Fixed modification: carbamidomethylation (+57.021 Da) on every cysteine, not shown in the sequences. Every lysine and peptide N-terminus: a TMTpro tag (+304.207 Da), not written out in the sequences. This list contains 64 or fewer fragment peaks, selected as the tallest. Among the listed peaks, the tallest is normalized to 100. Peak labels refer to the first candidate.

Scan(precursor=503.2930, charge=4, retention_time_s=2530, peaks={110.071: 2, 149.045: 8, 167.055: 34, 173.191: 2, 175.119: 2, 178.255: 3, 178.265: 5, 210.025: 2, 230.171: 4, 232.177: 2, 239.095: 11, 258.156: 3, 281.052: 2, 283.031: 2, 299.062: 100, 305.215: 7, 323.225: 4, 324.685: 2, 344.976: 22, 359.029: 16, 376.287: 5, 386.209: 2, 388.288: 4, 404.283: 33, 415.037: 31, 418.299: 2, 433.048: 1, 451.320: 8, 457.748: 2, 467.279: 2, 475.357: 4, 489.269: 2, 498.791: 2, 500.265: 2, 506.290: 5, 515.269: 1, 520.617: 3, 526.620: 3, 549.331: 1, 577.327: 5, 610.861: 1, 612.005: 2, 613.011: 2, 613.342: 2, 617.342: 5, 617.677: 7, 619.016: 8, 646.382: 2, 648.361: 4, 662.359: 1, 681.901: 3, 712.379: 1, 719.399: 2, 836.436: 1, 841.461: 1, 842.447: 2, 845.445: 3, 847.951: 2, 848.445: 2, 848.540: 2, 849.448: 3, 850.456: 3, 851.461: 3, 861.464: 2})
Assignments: [(305.22, "tag ion"), (451.32, "y1"), (489.27, "b2-NH3"), (498.79, "precursor-H2O++++"), (506.29, "b2"), (549.33, "a3"), (577.33, "b3"), (610.86, "y5++"), (646.38, "y6++"), (648.36, "b4"), (681.90, "y7++"), (719.40, "b5")]
Rank 1: SNAAAAALDKK, carrying a calcium ion in place of two protons (+37.947 Da) at an undetermined site (0.40); anything else (0.60)

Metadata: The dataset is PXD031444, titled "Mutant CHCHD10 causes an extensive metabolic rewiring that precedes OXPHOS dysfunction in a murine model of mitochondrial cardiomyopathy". Sample from Mus musculus. The sample: material: heart. Peptides were generated by digestion with trypsin. Data were collected with HCD fragmentation on Orbitrap Fusion Lumos.